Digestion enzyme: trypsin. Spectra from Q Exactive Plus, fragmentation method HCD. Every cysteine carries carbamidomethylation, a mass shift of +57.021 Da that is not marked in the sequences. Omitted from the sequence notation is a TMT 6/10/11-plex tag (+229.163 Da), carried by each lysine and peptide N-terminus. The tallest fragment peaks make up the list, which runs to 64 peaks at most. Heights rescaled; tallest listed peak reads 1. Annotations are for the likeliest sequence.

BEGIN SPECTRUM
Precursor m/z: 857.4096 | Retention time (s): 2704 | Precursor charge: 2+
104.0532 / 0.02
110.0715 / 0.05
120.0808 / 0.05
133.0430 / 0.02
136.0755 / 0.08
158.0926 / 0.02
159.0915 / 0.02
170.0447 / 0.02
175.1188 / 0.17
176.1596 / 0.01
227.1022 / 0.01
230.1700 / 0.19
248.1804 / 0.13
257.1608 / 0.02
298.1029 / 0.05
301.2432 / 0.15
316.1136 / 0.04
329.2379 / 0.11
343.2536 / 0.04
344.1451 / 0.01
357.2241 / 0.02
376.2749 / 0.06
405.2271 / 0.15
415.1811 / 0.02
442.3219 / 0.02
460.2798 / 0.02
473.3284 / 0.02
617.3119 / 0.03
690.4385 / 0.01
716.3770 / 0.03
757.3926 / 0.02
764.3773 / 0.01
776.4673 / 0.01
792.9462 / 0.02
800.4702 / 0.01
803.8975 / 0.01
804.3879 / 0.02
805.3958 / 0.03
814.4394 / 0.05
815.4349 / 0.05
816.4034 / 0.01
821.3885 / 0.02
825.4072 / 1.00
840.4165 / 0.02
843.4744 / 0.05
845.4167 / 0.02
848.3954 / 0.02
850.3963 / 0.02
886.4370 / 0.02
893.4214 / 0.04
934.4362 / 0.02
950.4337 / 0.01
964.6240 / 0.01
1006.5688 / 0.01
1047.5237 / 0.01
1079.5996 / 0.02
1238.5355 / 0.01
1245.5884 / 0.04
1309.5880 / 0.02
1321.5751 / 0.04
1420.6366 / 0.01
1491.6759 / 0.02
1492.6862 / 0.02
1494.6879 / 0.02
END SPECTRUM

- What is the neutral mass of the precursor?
  The value is 1712.805 Da, the product of (m/z − 1.00728) and 2.

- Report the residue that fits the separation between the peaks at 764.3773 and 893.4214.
  The difference is 129.0441, which corresponds to glutamate (E), residue mass 129.0426.

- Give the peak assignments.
  104.05 → imm. M
158.09 → y1-NH3
175.12 → y1
230.17 → whole tag
257.16 → y2-NH3
301.24 → a1
329.24 → b1
405.23 → y3
757.39 → b5-CH4SO
764.38 → y6
821.39 → b5
825.41 → precursor-CH4SO²⁺
848.40 → precursor-H2O²⁺
886.44 → b6-CH4SO
893.42 → y7
950.43 → b6
1238.54 → y10
1245.59 → b9-CH4SO
1309.59 → b9
1321.58 → y11-CH4SO

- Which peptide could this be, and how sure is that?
  VM[Oxidation]TEDEIMDMVR [95%]